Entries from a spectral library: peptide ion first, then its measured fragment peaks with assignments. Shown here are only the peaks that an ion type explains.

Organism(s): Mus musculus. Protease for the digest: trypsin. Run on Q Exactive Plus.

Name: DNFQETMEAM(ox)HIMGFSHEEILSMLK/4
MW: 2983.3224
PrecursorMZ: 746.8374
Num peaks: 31
212.07 170 b2-H2O
213.05 216 b2-NH3
230.08 999 b2
242.19 50 y2-H2O
260.20 200 y2
332.12 286 internal MEA
344.13 69 internal ETM-H2O
349.15 53 a3
359.14 75 b3-H2O
360.12 127 b3-NH3
362.14 28 internal ETM
377.15 259 b3
405.18 52 internal FQE
478.27 147 y4
488.18 81 b4-NH3
550.29 54 y9++
591.35 77 y5
617.22 41 b5-NH3
704.45 40 y6
761.38 95 y13++
833.48 136 y7
886.45 95 y15++
959.96 84 y16++
962.53 177 y8
995.48 64 y17++
995.98 92 y17++ M+1
1060.00 26 y18++
1099.57 65 y9
1186.63 85 y10
1390.70 79 y12
1521.75 160 y13
Posterior probability: 0.90
Other contenders: DNFQETMEAMHIM(ox)GFSHEEILSMLK - 0.10